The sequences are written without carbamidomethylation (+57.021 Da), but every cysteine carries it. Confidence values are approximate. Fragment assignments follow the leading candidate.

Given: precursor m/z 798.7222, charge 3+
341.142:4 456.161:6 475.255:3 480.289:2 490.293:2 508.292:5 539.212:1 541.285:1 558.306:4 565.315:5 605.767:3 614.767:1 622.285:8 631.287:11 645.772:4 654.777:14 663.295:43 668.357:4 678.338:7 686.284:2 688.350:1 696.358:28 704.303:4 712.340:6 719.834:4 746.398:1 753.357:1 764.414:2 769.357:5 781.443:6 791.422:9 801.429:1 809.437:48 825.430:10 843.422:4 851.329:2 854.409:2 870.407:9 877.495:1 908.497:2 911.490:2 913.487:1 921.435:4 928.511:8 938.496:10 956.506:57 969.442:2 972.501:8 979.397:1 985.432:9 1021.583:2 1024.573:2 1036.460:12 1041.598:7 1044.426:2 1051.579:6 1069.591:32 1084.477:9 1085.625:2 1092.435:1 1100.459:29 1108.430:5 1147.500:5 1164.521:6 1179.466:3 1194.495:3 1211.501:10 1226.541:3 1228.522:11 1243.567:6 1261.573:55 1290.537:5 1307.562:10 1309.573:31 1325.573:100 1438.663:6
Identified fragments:
y4	475.255
y5 +M(+15.99)	622.285
y6 +F	769.357
y7 +T	870.407
y8 +D	985.432
y9 +D	1100.459
y10 +Q	1228.522
y10^2+	614.767
y11 +P	1325.573
y11^2+	663.295
y12 +L	1438.663
y12^2+	719.834
b5	508.292
b6 +G	565.315
b7 +M	696.358
b8 +I	809.437
b9 +F	956.506
b10 +L	1069.591
y8-CH4SO	921.435
y9-CH4SO	1036.460
y10-CH4SO	1164.521
y10-NH3	1211.501
y10-H2O^2+	605.767
y11-CH4SO	1261.573
y11-H2O	1307.562
y11-CH4SO^2+	631.287
y11-NH3^2+	654.777
b7-H2O	678.338
b8-H2O	791.422
b9-H2O	938.496
b10-H2O	1051.579
a7	668.357
a8	781.443
a9	928.511
a10	1041.598
Potential peptides:
- LHTGVGMIFLPQDDTFM(+15.99)QEAK - 0.99
Error: +2.2 ppm; Share of listed intensity explained: 79%; Bond coverage: 13 of 20; Neutral mass: 2393.145 Da; Residues the ladder does not order: L1-V5, Q18-K21

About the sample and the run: Source species: Arabidopsis thaliana. Sample conditions: strain: Col-0; time: 2.5 weeks growth; medium: soil, 16 hour photoperiod. The digestion used trypsin. Which instrument? Q Exactive.